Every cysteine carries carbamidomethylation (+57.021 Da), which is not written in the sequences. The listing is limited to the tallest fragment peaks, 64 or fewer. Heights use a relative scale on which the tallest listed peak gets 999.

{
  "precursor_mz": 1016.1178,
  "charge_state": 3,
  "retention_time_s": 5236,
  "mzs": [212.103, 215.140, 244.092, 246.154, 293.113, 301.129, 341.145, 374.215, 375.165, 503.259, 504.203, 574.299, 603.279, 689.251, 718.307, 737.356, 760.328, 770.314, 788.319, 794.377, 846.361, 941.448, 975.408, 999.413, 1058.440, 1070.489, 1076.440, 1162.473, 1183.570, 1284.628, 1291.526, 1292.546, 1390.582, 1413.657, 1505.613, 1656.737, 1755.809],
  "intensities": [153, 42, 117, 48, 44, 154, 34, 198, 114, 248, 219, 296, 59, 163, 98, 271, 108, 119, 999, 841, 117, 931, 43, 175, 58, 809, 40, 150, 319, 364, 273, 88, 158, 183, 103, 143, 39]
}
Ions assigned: y2 = 246.154 | y3 = 374.215 | y4 = 503.259 | y5 = 574.299 | y6 = 737.356 | y7 = 794.377 | y8 = 941.448 | y9 = 1070.489 | y10 = 1183.570 | y11 = 1284.628 | y12 = 1413.657 | y14 = 1656.737 | y15 = 1755.809 | b2 = 301.129 | b6 = 689.251 | b7 = 788.319 | b9 = 999.413 | b10 = 1162.473 | b11 = 1291.526 | b12 = 1390.582 | b13 = 1505.613 | b7-H2O = 770.314 | a7 = 760.328 | internal-PN = 212.103 | internal-TL = 215.140 | internal-DQ = 244.092 | internal-YE = 293.113 | internal-PNY = 375.165 | internal-PNYEV = 603.279 | internal-PNYEVD = 718.307
Likeliest peptide: YHGTDDVPNYEVDQETLEFGYAEQAR - 99%
Calculated monoisotopic mass: 3045.3264 Da
Mass error: +1.7 ppm
Explained intensity: 93%

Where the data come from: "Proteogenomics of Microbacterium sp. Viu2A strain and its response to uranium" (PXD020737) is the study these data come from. Sample from Microbacterium sp. Sample details: strain: Viu2A. The digestion used trypsin. Data were collected on Q Exactive HF.